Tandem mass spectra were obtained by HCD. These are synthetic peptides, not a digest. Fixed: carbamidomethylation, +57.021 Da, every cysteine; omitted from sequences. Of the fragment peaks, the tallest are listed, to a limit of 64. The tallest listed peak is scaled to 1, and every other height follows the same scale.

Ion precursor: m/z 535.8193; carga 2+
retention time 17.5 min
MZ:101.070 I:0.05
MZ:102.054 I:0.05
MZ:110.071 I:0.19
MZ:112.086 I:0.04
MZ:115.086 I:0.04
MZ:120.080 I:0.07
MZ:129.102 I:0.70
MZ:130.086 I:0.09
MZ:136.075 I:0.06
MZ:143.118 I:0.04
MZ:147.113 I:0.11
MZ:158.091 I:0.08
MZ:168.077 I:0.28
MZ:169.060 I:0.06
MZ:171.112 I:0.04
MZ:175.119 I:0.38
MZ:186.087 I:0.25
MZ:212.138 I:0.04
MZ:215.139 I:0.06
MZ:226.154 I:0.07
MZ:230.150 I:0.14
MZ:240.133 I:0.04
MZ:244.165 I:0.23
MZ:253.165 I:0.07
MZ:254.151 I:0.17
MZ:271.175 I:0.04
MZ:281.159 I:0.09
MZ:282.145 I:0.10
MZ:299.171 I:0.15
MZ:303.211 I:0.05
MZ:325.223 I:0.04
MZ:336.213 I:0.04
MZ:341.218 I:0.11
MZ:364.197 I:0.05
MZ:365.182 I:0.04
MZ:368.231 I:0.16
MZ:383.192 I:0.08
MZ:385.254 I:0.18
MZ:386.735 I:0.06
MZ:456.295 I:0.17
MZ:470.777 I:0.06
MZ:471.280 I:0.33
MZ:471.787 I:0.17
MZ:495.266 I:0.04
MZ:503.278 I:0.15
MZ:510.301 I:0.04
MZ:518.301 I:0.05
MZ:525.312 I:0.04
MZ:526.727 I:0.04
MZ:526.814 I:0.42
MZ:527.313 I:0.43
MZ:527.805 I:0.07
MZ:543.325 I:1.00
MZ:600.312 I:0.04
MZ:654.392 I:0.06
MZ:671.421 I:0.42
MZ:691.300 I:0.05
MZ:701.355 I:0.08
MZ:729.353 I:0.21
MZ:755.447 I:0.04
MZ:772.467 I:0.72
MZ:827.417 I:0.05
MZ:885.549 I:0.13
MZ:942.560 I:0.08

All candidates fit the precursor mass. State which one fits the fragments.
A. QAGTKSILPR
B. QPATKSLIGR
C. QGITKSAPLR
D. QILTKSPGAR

It's C: QGITKSAPLR.

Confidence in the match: 0.99
Assignments:
y5	543.33
y7	772.47
precursor-NH3++	527.31
y6	671.42
precursor-H2O++	526.81
y1	175.12
b2-H2O	168.08
b2	186.09
y3	385.25
y9++	471.79
y4	456.30
y3-NH3	368.23
b3	299.17
int(TK)	230.15
y8	885.55
b3-NH3	282.15
b3-H2O	281.16
a2	158.09
b4-NH3	383.19
y9	942.56
y6-NH3	654.39
b2-NH3	169.06
int(IT)	215.14
y7++	386.74
a1	101.07
imm. R-NH3	112.09
y5-H2O	525.31
b5-H2O	510.30
a3	271.18
y6++	336.21
int(GI)	171.11
int(GI-CO)	143.12
y7-NH3	755.45
int(TK-H2O)	212.14